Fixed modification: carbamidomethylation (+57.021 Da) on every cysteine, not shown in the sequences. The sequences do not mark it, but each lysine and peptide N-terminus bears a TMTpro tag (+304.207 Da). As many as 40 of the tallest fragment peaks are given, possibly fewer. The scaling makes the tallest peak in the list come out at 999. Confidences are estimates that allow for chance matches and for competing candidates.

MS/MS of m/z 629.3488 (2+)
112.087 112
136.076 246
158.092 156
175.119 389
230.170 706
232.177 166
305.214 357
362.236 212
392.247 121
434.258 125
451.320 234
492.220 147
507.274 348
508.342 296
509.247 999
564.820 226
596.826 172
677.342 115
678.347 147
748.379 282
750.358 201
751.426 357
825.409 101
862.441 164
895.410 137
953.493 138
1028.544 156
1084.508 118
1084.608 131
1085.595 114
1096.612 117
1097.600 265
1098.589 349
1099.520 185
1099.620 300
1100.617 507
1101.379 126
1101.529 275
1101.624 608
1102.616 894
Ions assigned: 451.320 (y1 +K); 508.342 (y2 +G); 751.426 (y5 +GGE); 392.247 (b1 +S); 507.274 (b2 +D); 750.358 (b5 +GGE); 305.214 (intact tag)
Rank 1: SDGGEGK (prob. 90%)
Formula: C40[13C]14H90N10[15N]4O19
Calculated monoisotopic mass: 1256.6858 Da
Mass error: -2.2 ppm
Intensity explained: 18%
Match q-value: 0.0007
Measured neutral mass: 1256.683 Da
Order not fixed by the main ion series: G3-E5

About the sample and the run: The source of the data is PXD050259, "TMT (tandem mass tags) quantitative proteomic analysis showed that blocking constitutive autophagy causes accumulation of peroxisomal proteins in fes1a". Origin (species): Arabidopsis thaliana. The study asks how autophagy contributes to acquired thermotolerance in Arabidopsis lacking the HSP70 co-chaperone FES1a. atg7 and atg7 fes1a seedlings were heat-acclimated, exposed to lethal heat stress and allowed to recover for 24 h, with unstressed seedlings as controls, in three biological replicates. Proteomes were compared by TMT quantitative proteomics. Recorded for this sample: material: seedlings; medium: MS solid medium. Protein cleavage by trypsin. MS instrument: Q Exactive HF | fragmentation: HCD.